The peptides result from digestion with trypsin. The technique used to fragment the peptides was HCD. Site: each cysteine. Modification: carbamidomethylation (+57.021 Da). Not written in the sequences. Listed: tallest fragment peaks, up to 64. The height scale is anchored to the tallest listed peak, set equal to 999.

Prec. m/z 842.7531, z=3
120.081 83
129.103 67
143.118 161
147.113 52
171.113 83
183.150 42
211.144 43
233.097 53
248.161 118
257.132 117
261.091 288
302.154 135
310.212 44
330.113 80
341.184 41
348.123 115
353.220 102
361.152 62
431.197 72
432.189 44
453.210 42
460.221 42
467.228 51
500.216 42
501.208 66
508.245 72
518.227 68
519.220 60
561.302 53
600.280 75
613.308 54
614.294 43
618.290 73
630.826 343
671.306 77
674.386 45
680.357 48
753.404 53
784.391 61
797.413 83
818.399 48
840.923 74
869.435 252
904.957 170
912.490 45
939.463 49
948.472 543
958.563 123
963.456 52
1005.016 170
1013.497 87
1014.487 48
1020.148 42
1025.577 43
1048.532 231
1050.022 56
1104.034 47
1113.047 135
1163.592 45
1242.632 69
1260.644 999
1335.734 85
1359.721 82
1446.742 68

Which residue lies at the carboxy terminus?
K, that is, lysine.

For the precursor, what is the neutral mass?
Take the m/z, subtract 1.00728, multiply what remains by 3, and you get 2525.237 Da.

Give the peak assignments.
y1 147.113, y2 248.161, y4 508.245, y5 671.306, y6 784.391, y7 912.490, y10 1163.592, y11 1260.644, y11++ 630.826, y12 1359.721, y12++ 680.357, y13 1446.742, y14++ 797.413, y15++ 840.923, y16++ 869.435, y17++ 904.957, y18++ 948.472, y19++ 1005.016, y20++ 1048.532, y21++ 1113.047, b2 171.113, b3 302.154, b4 431.197, b5 518.227, y1-H2O 129.103, y11-H2O 1242.632, y18-H2O++ 939.463, y21-H2O++ 1104.034, b5-H2O 500.216, b6-H2O 613.308, a2 143.118, internal ME-CO 233.097, internal ME 261.091, internal MES-H2O 330.113, internal SVPG 341.184, internal MES 348.123, immonium F 120.081

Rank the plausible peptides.
GLMESISAGSFSVPGGHKLYMETK, 99%

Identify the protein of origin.
Guanylate-binding protein 6 (GBP6, Q6ZN66), residues 416 to 439.

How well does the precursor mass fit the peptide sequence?
The m/z should be 842.7504 in theory, so the error is +3.2 ppm.

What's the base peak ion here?
The peak at m/z 1260.644 is y11: the last 11 residues (PGGHKLYMETK), charge 1+.